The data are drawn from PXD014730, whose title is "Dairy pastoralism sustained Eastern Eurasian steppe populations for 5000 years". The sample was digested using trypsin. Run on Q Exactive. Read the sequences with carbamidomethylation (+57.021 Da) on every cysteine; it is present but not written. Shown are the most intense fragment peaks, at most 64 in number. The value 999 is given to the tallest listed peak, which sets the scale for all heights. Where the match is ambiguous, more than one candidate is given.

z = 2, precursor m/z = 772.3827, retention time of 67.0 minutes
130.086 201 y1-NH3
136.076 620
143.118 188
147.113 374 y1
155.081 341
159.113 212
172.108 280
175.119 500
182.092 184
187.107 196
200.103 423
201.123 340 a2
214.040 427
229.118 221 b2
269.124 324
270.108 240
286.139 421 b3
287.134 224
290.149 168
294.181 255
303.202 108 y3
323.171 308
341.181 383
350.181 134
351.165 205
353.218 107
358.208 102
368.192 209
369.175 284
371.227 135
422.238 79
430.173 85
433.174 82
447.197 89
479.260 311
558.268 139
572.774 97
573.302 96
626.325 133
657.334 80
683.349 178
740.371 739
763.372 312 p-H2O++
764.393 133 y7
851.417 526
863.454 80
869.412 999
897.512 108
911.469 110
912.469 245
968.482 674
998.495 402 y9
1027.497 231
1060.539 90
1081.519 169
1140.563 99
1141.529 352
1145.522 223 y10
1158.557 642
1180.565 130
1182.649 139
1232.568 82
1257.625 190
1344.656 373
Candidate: IDGLM[Oxidation]FSCTSLGVK
Reliability: 99%
Modified residues: oxidation on M5 | Molecular formula: C66H110N16O22S2 | Calculated mass: 1542.7422 Da | Bond coverage: 7 of 13 | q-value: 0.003 | Neutral mass: 1542.751 Da | Stretches of unproven order: I1-D2, F6-S7, C8-L11, G12-V13